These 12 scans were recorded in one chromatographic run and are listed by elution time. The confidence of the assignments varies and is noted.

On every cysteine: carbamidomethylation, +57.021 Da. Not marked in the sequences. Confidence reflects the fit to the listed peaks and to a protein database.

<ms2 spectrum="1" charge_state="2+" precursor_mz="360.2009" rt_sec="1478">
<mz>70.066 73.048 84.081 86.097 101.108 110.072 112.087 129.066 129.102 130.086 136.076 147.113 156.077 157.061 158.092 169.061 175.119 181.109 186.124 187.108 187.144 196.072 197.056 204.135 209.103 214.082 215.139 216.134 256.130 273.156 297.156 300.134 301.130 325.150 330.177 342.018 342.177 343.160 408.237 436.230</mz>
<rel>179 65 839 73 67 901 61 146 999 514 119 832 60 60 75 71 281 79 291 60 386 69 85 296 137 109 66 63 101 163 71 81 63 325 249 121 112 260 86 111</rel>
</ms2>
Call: unassigned

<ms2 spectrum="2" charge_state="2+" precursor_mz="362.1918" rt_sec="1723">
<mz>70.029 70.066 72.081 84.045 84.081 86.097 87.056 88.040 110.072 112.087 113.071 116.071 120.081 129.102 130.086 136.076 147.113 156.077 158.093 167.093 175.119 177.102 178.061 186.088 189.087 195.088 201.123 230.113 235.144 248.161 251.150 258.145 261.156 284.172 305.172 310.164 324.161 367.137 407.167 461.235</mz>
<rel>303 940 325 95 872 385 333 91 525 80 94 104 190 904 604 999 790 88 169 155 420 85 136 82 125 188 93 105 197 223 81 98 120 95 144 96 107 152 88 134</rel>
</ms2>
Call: GHDGPIK (55%)
Peak annotations: 70.066 imm P, 84.081 imm K-NH3, 86.097 imm L/I, 88.040 imm D, 110.072 imm H, 129.102 y1-H2O, 130.086 y1-NH3, 147.113 y1, 167.093 a2, 195.088 b2, 367.137 b4, 407.167 int HDGP

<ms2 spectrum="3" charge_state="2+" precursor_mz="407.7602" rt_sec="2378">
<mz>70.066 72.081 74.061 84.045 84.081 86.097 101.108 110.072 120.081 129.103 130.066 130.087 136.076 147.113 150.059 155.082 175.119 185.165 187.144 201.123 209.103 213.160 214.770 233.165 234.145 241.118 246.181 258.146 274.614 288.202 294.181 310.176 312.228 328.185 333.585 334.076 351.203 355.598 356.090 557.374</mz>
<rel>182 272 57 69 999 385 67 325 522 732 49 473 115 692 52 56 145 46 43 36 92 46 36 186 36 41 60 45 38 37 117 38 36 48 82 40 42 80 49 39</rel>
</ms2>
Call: not identified

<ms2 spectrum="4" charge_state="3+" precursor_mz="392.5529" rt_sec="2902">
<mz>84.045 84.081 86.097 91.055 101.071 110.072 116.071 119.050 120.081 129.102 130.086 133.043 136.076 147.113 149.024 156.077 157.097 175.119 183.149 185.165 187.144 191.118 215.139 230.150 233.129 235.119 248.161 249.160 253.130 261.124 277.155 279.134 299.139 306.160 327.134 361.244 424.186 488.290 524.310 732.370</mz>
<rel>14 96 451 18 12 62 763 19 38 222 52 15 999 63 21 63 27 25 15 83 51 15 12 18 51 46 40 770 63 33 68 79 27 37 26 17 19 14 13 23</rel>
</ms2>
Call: TITKPITDMR (35%)
Peak annotations: 84.081 imm K-NH3, 86.097 imm L/I, 175.119 y1, 187.144 a2, 215.139 b2, 306.160 y2, 524.310 b5-NH3, 732.370 y6

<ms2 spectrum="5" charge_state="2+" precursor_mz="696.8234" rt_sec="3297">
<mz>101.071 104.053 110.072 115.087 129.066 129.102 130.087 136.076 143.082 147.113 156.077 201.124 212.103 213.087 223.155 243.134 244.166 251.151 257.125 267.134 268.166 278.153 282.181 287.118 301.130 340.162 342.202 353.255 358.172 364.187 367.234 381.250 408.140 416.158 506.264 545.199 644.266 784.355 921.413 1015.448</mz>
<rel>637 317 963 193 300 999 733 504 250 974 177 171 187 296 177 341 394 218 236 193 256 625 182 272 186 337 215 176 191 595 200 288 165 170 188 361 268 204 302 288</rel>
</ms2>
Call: AAAGGYGAHMDIMK (50%)
Peak annotations: 104.053 imm M, 110.072 imm H, 115.087 a2, 129.102 y1-H2O, 130.087 y1-NH3, 136.076 imm Y, 143.082 b2, 147.113 y1, 257.125 int AAGG, 278.153 y2, 506.264 y4

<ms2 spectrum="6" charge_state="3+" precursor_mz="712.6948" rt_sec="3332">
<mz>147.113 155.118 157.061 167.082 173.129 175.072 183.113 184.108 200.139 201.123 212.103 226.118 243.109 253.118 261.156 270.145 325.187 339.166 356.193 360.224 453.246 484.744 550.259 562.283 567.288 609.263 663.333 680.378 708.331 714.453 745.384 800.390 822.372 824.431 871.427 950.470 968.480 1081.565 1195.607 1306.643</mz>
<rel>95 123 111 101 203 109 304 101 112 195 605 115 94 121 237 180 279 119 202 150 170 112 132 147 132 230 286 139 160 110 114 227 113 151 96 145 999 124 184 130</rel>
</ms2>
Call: no reliable match

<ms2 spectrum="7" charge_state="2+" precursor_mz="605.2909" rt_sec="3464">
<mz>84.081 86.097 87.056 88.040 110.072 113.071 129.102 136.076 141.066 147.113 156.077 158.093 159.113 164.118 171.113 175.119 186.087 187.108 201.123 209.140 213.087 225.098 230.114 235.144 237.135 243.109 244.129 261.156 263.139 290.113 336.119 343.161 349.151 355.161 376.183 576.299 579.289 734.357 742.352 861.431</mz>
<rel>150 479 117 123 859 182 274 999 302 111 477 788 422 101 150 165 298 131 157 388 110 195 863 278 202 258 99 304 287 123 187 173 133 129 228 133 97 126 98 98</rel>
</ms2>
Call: unidentified

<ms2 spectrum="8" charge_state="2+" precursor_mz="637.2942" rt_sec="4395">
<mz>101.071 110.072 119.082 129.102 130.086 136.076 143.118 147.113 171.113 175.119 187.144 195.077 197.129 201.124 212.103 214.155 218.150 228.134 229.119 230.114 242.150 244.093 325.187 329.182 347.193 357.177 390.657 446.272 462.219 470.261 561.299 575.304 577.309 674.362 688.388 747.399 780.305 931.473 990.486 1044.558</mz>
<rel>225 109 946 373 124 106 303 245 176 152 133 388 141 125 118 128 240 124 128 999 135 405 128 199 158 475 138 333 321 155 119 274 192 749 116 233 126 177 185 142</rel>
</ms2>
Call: GVAEAFEMEYK (25%)
Peak annotations: 129.102 a2, 130.086 y1-NH3, 136.076 imm Y, 147.113 y1, 228.134 b3, 329.182 a4, 357.177 b4
Likely co-fragmented peptide: TQIDQIIDEAK, charge 2, m/z 637.34; its peaks: 218.150 y2, 230.114 b2, 347.193 y3, 462.219 y4, 575.304 y5, 688.388 y6, 931.473 y8, 1044.558 y9

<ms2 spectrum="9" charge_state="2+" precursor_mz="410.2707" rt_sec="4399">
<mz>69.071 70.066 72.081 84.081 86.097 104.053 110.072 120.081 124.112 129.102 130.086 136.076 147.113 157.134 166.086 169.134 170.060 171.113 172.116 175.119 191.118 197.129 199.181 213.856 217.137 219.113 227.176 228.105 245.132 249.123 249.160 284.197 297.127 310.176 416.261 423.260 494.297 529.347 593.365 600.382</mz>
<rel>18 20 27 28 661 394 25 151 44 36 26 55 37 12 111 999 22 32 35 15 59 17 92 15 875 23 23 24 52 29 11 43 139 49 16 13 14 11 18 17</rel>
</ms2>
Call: LLVALYK (80%)
Peak annotations: 72.081 imm V, 84.081 imm K-NH3, 86.097 imm L/I, 129.102 y1-H2O, 130.086 y1-NH3, 136.076 imm Y, 147.113 y1, 199.181 a2, 227.176 b2, 284.197 int LVA, 310.176 y2, 423.260 y3, 494.297 y4, 593.365 y5

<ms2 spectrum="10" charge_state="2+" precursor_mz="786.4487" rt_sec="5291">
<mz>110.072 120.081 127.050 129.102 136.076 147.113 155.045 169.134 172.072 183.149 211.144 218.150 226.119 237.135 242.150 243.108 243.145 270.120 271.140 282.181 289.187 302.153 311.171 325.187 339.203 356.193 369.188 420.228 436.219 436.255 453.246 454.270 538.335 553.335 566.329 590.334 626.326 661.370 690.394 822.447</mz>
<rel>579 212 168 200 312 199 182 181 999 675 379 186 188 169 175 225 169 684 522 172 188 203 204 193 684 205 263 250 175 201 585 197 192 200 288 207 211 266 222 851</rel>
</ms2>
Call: unassigned
Part of the spectrum fits: GNVLNTAQIAGIMAAK, charge 2, m/z 786.43; its peaks: 147.113 y1, 172.072 b2, 218.150 y2, 271.140 b3, 289.187 y3, 420.228 y4, 590.334 y6, 661.370 y7

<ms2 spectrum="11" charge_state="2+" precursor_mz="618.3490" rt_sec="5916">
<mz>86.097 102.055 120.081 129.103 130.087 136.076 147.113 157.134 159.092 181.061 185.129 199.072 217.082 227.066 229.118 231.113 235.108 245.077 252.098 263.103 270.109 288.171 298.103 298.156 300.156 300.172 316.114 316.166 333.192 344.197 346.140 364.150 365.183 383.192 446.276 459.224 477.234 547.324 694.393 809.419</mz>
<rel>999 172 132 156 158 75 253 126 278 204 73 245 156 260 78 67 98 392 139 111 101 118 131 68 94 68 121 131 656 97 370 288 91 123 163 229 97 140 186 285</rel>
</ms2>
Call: unassigned
Part of the spectrum fits: EDALDFTLWK, charge 2, m/z 619.31; its peaks: 147.113 y1, 245.077 b2, 316.114 b3, 333.192 y2, 446.276 y3, 547.324 y4, 694.393 y5, 809.419 y6

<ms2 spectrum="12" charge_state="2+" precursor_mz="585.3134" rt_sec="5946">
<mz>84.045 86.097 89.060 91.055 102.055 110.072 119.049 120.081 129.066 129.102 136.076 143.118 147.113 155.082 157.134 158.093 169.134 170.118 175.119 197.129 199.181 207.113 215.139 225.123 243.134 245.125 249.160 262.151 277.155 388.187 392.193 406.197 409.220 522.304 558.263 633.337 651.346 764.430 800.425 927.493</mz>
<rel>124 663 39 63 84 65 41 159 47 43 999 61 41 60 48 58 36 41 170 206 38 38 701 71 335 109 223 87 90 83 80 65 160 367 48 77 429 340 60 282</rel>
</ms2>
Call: EIYINNYLK (70%) or EYIINNYLK (5%)
The order of two neighbouring residues is in doubt.
Peak annotations (first sequence): 84.045 imm E-H2O, 86.097 imm L/I, 102.055 a1, 129.102 y1-H2O, 136.076 imm Y, 147.113 y1, 215.139 a2, 225.123 b2-H2O, 243.134 b2, 249.160 int IY-CO, 277.155 int IY, 388.187 b3-H2O, 406.197 b3, 651.346 y5, 764.430 y6, 927.493 y7

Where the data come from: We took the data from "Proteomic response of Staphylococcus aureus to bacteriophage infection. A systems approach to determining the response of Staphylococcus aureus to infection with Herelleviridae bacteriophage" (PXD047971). The biological material was derived from Staphylococcus aureus. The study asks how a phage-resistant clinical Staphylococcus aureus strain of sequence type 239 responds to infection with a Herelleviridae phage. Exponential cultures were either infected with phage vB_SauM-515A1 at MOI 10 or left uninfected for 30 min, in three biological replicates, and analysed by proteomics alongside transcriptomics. Recorded for this sample: strain: SA191REV (sequence type 239); material: cells; medium: LB. The digesting enzyme was trypsin. MS/MS acquired on Q Exactive HF.